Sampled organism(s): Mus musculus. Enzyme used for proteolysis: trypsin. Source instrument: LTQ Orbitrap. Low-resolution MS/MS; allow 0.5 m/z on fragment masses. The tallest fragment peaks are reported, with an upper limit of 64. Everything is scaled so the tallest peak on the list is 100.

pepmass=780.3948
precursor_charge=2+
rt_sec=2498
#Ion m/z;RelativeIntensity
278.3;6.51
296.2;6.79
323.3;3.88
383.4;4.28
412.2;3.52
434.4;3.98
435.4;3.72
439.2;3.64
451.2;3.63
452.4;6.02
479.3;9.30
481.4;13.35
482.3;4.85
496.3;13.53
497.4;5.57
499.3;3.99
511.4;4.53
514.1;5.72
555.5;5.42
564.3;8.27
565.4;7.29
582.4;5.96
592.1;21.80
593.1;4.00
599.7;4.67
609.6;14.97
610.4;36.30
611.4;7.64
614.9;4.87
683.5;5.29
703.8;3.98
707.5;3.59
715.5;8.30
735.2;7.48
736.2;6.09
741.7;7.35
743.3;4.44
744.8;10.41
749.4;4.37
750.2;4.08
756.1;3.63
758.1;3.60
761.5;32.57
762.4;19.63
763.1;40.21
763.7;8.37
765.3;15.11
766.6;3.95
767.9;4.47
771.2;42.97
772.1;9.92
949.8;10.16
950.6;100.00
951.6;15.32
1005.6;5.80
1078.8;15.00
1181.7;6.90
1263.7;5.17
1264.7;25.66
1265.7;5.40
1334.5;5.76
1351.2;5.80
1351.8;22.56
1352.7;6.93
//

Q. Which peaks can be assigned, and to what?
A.
950.6 → y8
771.2 → precursor-H2O^2+
610.4 → b5
1264.7 → y10
1351.8 → y11
951.6 → y8 iso1
1078.8 → y9
744.8 → y12^2+
611.4 → b5 iso1
1352.7 → y11 iso1
296.2 → b3
278.3 → b3-H2O
582.4 → a5
1005.6 → b9
555.5 → y4
1265.7 → y10 iso1
683.5 → y5
482.3 → b4
707.5 → b6

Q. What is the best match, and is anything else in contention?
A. AHSWQPGIQNPYR[Label:13C(6)]
Assignment confidence: 0.99

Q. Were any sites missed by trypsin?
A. Zero.